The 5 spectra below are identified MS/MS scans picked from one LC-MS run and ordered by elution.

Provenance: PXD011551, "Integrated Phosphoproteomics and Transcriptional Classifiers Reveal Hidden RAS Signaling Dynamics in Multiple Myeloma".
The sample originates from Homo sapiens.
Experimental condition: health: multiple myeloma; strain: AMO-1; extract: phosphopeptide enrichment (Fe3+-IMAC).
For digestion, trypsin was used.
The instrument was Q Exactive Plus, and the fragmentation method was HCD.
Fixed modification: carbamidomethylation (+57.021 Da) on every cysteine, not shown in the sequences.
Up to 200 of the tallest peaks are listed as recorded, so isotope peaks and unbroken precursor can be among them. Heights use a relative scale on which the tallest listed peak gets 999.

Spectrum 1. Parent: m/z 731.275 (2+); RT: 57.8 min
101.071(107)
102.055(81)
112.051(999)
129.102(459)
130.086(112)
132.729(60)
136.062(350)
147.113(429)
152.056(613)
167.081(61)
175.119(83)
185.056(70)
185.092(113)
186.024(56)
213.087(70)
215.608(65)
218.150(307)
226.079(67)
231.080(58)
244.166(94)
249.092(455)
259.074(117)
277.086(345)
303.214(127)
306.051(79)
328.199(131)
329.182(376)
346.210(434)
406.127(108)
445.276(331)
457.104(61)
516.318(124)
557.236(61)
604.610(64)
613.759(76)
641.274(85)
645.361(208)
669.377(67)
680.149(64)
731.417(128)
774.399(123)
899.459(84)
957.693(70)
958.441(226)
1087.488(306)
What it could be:
1) M(+15.99)EES(+79.97)DEEAVQAK 99%
Taxon: Homo sapiens
Annotation: Q immonium 101.071, E immonium 102.055, y1-H2O 129.102, y1-NH3 130.086, y1 147.113, b2-CH4SO 213.087, y2 218.150, a2 249.092, b2-H2O 259.074, b2 277.086, y3-H2O 328.199, y3-NH3 329.182, y3 346.210, b3 406.127, y4 445.276, y5 516.318, y6 645.361, y7 774.399, y9-H3PO4 958.441, y10-H3PO4 1087.488

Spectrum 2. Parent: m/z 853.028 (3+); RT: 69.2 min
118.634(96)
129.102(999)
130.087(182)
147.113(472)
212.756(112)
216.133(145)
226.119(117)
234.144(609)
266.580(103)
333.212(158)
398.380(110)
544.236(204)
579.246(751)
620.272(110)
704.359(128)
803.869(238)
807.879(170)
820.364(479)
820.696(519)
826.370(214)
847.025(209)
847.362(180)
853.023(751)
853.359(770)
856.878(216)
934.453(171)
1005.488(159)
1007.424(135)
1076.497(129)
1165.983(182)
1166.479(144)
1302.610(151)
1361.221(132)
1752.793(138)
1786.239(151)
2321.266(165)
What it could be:
1) KDQGDGEDSRS(+79.97)PEAATEGGAGEVSK 85%
2) KDQGDGEDS(+79.97)RSPEAATEGGAGEVSK 5%
Taxon: Homo sapiens
Annotation, assuming the first: y1-H2O 129.102, y1-NH3 130.087, y1 147.113, a2 216.133, b2-H2O 226.119, y2 234.144, y3 333.212, b5 544.236, b11-H3PO4²⁺ 579.246, y8 704.359, y17-H3PO4²⁺ 807.879, precursor-H3PO4³⁺ 820.364, precursor-H3PO4³⁺ 13C 820.696, precursor-H2O³⁺ 847.025, precursor-H2O³⁺ 13C 847.362, precursor³⁺ 853.023, precursor³⁺ 13C 853.359, y17²⁺ 856.878, y10 934.453, y11 1005.488, y20²⁺ 1007.424, y14 1302.610

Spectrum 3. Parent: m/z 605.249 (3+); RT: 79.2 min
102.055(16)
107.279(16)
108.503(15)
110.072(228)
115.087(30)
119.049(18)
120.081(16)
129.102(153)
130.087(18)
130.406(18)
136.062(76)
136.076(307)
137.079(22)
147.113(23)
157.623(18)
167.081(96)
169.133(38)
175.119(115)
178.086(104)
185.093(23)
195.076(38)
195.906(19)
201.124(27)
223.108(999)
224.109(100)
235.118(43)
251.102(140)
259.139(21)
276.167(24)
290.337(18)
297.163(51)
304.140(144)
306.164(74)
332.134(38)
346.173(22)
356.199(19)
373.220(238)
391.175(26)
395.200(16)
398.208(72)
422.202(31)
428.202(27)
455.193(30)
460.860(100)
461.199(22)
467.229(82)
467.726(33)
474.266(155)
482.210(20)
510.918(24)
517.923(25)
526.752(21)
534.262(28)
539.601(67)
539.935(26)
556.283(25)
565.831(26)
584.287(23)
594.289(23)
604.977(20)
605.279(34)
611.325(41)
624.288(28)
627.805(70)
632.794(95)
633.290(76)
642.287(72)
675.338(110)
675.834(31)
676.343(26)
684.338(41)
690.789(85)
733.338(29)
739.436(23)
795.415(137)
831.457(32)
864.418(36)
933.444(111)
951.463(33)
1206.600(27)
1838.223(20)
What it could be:
1) SYIS(+79.97)PHSS(+79.97)PSHTPTR 90%
2) SYIS(+79.97)PHS(+79.97)SPSHTPTR 10%
Taxon: Homo sapiens
Annotation, assuming the first: H immonium 110.072, Y immonium 136.076, Y immonium 13C 137.079, int. PS-H2O 167.081, y1 175.119, int. PS 185.093, a2 223.108, a2 13C 224.109, int. PH 235.118, b2 251.102, y2-NH3 259.139, y2 276.167, y5-H2O²⁺ 297.163, y5²⁺ 306.164, b3-H2O 346.173, y3-NH3 356.199, y3 373.220, y7²⁺ 398.208, y4 474.266, y5-NH3 594.289, y5 611.325, y11²⁺ 642.287, y13-H3PO4²⁺ 733.338, y7 795.415, y8-H3PO4 864.418, y9-H3PO4 951.463

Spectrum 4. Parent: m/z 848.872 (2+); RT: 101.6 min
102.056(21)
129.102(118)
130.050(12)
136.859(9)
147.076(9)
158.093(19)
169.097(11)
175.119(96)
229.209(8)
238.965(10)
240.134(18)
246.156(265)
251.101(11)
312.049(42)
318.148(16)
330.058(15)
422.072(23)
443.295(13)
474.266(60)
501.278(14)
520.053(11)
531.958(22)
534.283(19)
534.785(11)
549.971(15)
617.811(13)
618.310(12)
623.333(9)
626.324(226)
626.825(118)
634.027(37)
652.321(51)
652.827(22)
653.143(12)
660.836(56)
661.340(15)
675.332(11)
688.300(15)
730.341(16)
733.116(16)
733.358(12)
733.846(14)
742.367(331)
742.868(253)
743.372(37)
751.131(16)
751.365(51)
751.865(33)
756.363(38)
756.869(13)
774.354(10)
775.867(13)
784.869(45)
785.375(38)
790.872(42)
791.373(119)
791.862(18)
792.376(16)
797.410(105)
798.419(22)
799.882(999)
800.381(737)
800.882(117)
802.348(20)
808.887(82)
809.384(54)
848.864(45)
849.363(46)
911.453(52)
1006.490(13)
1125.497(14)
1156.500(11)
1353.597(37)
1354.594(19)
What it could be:
1) DYS(+79.97)PSRNPPEVEAR 98%
Taxon: Homo sapiens
Annotation: E immonium 102.056, y1-NH3 158.093, y1 175.119, y2 246.156, a2 251.101, y4 474.266, y9²⁺ 534.283, y9²⁺ 13C 534.785, y11-NH3²⁺ 617.811, y11-NH3²⁺ 13C 618.310, y11²⁺ 626.324, y11²⁺ 13C 626.825, y12-H3PO4²⁺ 660.836, y12-H3PO4²⁺ 13C 661.340, b6-H3PO4 688.300, y13-H3PO4²⁺ 742.367, y13-H3PO4²⁺ 13C 742.868, y13-H3PO4²⁺ 13C2 743.372, y7 797.410, y7 13C 798.419, precursor-H3PO4²⁺ 799.882, precursor-H3PO4²⁺ 13C 800.381, precursor-H3PO4²⁺ 13C2 800.882, b7-H3PO4 802.348, precursor²⁺ 848.864, precursor²⁺ 13C 849.363, y8 911.453, b10-H3PO4 1125.497, b12-H3PO4 1353.597, b12-H3PO4 13C 1354.594

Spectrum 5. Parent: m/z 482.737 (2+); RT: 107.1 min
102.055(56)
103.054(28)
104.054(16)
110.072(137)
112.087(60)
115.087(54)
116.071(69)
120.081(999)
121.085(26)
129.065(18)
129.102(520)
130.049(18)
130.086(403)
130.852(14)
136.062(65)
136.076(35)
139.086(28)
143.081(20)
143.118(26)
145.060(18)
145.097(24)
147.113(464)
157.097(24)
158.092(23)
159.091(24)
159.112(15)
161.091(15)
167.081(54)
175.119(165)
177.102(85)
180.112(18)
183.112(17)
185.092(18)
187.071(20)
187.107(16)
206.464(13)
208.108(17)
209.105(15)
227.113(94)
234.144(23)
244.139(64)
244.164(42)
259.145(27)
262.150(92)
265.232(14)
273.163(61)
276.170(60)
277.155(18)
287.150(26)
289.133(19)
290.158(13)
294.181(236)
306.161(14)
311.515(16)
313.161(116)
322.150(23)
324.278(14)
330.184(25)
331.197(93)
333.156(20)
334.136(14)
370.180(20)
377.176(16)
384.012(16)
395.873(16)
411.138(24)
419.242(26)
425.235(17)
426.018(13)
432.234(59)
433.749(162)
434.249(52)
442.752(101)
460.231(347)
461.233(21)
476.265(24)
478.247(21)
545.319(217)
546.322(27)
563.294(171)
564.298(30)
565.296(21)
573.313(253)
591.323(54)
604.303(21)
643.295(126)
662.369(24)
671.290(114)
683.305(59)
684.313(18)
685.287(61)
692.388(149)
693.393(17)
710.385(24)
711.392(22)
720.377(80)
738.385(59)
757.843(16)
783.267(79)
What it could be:
1) SRS(+79.97)FIFK 95%
Taxon: Homo sapiens
Annotation: R-NH3 immonium 112.087, F immonium 120.081, F immonium 13C 121.085, y1-H2O 129.102, y1-NH3 130.086, y1 147.113, b2-NH3 227.113, b2 244.139, y2-H2O 276.170, y2-NH3 277.155, y2 294.181, b3-H3PO4 313.161, b3 411.138, precursor-H3PO4²⁺ 433.749, precursor-H3PO4²⁺ 13C 434.249, b4-H3PO4 460.231, b4-H3PO4 13C 461.233, b5-H3PO4 573.313, a5 643.295, b5 671.290, b6-H3PO4 720.377